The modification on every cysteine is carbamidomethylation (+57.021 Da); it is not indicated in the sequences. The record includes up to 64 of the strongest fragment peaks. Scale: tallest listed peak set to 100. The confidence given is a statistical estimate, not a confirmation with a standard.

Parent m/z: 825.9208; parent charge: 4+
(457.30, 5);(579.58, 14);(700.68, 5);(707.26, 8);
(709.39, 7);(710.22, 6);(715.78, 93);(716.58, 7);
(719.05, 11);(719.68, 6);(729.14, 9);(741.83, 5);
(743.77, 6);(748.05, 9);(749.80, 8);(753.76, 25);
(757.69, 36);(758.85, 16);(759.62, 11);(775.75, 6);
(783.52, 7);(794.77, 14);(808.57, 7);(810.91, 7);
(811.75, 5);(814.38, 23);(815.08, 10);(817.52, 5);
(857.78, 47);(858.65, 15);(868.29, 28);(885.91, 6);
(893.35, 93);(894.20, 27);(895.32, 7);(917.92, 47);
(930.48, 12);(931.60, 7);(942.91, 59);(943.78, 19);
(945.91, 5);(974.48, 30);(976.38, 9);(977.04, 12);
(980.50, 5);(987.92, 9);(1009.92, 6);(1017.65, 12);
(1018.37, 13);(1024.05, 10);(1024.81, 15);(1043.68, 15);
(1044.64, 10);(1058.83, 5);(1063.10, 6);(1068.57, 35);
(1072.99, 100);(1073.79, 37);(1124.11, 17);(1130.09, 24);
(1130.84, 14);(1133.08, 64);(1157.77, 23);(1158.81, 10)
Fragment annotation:
  579.58 b10^2
  715.78 y19^3
  753.76 y20^3
  757.69 y13^2
  794.77 b14^2
  814.38 b7-NH3 or y14^2
  857.78 y15^2
  893.35 y16^2
  930.48 b8
  931.60 b8 iso1
  942.91 y17^2
  976.38 y26^3
  1024.05 y18^2
  1043.68 b9
  1044.64 b9 iso1
  1072.99 y19^2
  1157.77 b10
  1158.81 b10 iso1
Proposed peptides: {"FKVPEDDVLNPYVASITDAIYFAKPNMDK": "fairly high, 90%"}
Modified residues: none
Backbone bonds with an ion: 9 of 28
Protein: DNA polymerase I (polA, A0A0H3K8Y7)
Protein positions: 436-464
Taxon: Staphylococcus aureus
Precursor neutral mass: 3299.654 Da
Order not shown by the fragments: F1-V3, P4-V8, S15-I16, T17-K29

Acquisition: Organism: Staphylococcus aureus subsp. aureus str. Newman. The study examines how a T-box riboswitch and RNase III/RNase J-mediated RNA decay control the methionine biosynthesis operon metICFE-mdh in Staphylococcus aureus. For proteomics, bacteria grown in chemically defined medium without methionine were given methionine and sampled over time, both for label-free protein quantification and for protein half-life determination by a SILAC-style heavy/light arginine and lysine medium switch. The sample: strain: Newman; material: cells; medium: chemically defined medium without methionine; treatment: methionine addition after methionine deprivation; dose: 10 mM methionine; time: 240 min after methionine addition; method: Orbitrap Elite, label-free. Proteins were subjected to digestion with trypsin. The technique used to fragment the peptides was CID. The fragment scans are low resolution (about ±0.5 m/z).